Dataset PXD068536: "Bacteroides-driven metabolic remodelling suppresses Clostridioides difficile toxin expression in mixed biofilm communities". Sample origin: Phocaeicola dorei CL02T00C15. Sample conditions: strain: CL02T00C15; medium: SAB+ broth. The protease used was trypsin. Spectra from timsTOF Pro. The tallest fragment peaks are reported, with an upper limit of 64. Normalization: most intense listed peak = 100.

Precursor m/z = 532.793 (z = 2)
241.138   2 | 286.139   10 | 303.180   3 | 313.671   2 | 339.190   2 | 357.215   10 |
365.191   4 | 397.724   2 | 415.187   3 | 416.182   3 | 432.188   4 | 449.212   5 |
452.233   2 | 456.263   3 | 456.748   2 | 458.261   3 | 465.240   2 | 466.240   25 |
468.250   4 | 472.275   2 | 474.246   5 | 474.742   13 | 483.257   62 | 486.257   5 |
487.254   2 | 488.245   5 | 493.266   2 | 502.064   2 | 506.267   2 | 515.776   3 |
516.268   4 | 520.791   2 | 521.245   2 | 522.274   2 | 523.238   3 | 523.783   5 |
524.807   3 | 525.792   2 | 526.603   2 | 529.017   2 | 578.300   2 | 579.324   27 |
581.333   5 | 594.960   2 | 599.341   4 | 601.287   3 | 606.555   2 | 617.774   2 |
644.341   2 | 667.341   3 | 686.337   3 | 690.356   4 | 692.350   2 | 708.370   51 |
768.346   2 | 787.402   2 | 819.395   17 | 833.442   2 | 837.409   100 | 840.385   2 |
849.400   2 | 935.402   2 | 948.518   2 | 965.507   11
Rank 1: VKEELYQR [99%]
Matched intensity: 75% | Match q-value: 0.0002 | Observed mass: 1063.571 Da | Order taken from the database: Q7-R8
What each peak is: 303.180 is y2 | 357.215 is b3 | 449.212 is y3-NH3 | 458.261 is a4 | 466.240 is y3 | 468.250 is b4-H2O | 474.246 is y7-H2O(2+) | 474.742 is y7-NH3(2+) | 483.257 is y7(2+) | 486.257 is b4 | 523.783 is prec-H2O(2+) | 579.324 is y4 | 581.333 is b5-H2O | 599.341 is b5 | 690.356 is y5-H2O | 708.370 is y5 | 819.395 is y6-H2O | 837.409 is y6 | 965.507 is y7